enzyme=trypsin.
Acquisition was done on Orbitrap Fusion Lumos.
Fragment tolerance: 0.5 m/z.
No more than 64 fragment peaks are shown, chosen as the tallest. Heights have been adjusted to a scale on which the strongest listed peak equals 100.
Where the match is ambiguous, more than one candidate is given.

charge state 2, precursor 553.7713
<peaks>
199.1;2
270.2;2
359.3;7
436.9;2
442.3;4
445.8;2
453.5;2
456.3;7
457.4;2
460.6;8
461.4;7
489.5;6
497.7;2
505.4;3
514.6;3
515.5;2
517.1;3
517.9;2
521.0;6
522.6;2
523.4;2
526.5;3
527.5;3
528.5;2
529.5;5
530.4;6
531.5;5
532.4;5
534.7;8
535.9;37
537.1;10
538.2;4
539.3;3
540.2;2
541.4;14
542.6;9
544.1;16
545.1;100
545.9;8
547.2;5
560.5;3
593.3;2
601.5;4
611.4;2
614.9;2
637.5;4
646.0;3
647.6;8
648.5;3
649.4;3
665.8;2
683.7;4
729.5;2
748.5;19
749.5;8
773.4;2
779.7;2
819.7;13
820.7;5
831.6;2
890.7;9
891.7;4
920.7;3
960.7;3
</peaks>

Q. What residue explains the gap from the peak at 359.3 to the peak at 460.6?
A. Gap 101.3: threonine (T), residue mass 101.0.

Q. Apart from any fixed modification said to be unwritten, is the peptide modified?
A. Negative.

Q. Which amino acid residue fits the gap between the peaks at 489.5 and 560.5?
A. The peaks are 71.0 apart, matching alanine (A) with residue mass 71.0.

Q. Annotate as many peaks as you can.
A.
| m/z | ion |
|---|---|
| 489.5 | y4 |
| 560.5 | y5 |
| 647.6 | y6 |
| 748.5 | y7 |
| 819.7 | y8 |
| 890.7 | y9 |
| 359.3 | b4 |
| 460.6 | b5 |
| 960.7 | b10 |
| 270.2 | b3-H2O |
| 529.5 | b6-H2O |
| 545.1 | p-H2O^2 |
| 648.5 | y6 isotope |
| 749.5 | y7 isotope |
| 820.7 | y8 isotope |
| 891.7 | y9 isotope |

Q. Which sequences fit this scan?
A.
* DTAATSANDLK (0.99)

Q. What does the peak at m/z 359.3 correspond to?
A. The peak at m/z 359.3 belongs to b4, i.e. the first 4 residues (DTAA), charge 1+.

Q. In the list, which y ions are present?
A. y4, y5, y6, y7, y8 and y9.